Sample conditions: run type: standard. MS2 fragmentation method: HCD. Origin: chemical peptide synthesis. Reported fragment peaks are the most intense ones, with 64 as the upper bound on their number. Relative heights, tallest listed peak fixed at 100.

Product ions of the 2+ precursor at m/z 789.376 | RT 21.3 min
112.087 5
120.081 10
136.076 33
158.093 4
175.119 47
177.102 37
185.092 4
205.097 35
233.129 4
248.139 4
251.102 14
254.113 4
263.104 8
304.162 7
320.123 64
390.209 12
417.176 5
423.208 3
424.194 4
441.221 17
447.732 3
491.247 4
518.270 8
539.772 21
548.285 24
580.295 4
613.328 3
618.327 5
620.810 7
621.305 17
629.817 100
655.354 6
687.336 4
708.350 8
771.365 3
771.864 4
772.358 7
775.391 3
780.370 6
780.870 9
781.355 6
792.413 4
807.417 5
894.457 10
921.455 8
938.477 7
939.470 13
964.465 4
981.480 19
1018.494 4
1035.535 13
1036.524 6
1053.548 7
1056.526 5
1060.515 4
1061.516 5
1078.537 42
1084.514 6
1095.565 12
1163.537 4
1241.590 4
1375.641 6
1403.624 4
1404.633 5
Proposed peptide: GFDYPSSVQRHER (0.99)
PTMs: none
Bonds covered: 6 of 12
Neutral mass: 1576.737 Da
Residues whose order the peaks leave open: G1-F2, P5-R10
Fragment ions: 112.09: imm R-NH3; 120.08: imm F; 136.08: imm Y; 158.09: y1-NH3; 175.12: y1; 177.10: a2; 185.09: int. PS; 205.10: b2; 263.10: int. FD; 304.16: y2; 320.12: b3; 423.21: y3-H2O; 424.19: y3-NH3; 441.22: y3; 447.73: y7-NH3++; 491.25: y8-NH3++; 539.77: y9-NH3++; 548.29: y9++; 580.30: y4-NH3; 620.81: y10-H2O++; 621.31: y10-NH3++; 629.82: y10++; 655.35: int. PSSVQR; 687.34: y11++; 708.35: y5-NH3; 780.37: precursor-H2O++; 780.87: precursor-H2O++ isotope; 807.42: y6-NH3; 894.46: y7-NH3; 981.48: y8-NH3; 1078.54: y9-NH3; 1095.57: y9; 1241.59: y10-NH3; 1375.64: a12; 1403.62: b12; 1404.63: b12 isotope